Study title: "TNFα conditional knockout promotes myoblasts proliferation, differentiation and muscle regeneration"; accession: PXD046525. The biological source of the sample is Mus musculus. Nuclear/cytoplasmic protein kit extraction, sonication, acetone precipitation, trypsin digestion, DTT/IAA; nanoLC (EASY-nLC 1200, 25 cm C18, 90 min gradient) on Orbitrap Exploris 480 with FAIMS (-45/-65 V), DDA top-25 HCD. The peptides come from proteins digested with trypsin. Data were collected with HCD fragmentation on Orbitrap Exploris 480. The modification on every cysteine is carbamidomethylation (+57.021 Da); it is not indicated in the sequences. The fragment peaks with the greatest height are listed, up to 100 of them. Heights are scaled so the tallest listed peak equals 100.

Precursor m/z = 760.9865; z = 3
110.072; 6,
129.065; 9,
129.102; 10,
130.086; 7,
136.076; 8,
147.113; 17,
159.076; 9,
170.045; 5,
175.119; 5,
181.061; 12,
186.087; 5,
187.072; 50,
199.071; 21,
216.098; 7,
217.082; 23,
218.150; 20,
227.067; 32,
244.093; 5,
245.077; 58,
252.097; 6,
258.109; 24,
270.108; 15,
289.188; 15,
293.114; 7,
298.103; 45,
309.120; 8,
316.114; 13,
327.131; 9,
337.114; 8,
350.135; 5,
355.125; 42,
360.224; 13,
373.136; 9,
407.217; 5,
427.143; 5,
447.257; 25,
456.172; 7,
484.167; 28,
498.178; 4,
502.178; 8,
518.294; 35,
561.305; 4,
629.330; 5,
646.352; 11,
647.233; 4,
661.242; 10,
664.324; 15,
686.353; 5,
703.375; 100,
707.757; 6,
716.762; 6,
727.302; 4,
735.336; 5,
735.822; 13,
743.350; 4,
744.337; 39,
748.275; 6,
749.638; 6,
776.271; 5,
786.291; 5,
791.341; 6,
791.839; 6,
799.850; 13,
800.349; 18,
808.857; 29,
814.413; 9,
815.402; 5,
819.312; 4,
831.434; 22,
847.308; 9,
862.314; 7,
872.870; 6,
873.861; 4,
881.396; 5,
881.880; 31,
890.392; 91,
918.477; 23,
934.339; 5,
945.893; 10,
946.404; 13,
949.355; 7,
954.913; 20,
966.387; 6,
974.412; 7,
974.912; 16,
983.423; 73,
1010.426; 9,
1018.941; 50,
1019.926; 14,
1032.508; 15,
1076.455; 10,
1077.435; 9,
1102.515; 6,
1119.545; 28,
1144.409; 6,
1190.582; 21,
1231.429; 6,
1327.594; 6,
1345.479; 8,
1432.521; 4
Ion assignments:
703.375  y8
890.392  y17 2+
983.423  y19 2+
245.077  b2
187.072  internal DA
1018.941  y20 2+
298.103  b3-H2O
355.125  b4-H2O
744.337  y15 2+
518.294  y6
227.067  b2-H2O
881.880  y17-NH3 2+
808.857  y16 2+
1119.545  y12
484.167  b5-H2O
447.257  y5
258.109  internal AGE
217.082  a2
831.434  y9
1190.582  y13
218.150  y2
954.913  y18 2+
800.349  y16-NH3 2+
147.113  y1
974.912  y19-NH3 2+
289.188  y3
664.324  y14 2+
1032.508  y11
946.404  y18-NH3 2+
799.850  y16-H2O 2+
360.224  y4
316.114  b3
735.822  y15-NH3 2+
646.352  y7
129.102  y1-H2O
1076.455  y21 2+
814.413  y9-NH3
1010.426  y20-NH3 2+
373.136  b4
129.065  internal AG
159.076  internal AS
136.076  Imm-Y
1345.479  b12-H2O
502.178  b5
974.412  y19-H2O 2+
130.086  y1-NH3
216.098  internal SQ
293.114  internal EY
1102.515  y12-NH3
1144.409  b10-H2O
1231.429  b11-H2O
110.072  Imm-H
716.762  b13-H2O 2+
735.336  y15-H2O 2+
776.271  b7-H2O
407.217  y9-H2O 2+
427.143  internal ECH
629.330  y7-NH3
686.353  y8-NH3
186.087  internal QG
244.093  internal DAG
350.135  internal GEY
647.233  b6-H2O
1432.521  b13-H2O
498.178  internal ECHA
Call: EDAGEYECHASNSQGQASAAAK
Certainty: 99%
Mods: only the fixed ones
Chemical formula: C90H137N29O39S
Matched intensity: 82%
Bond coverage: 20 of 21
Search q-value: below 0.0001
From protein: Insulin-like growth factor-binding protein 7 (Igfbp7, Q61581)
Precursor neutral mass: 2279.938 Da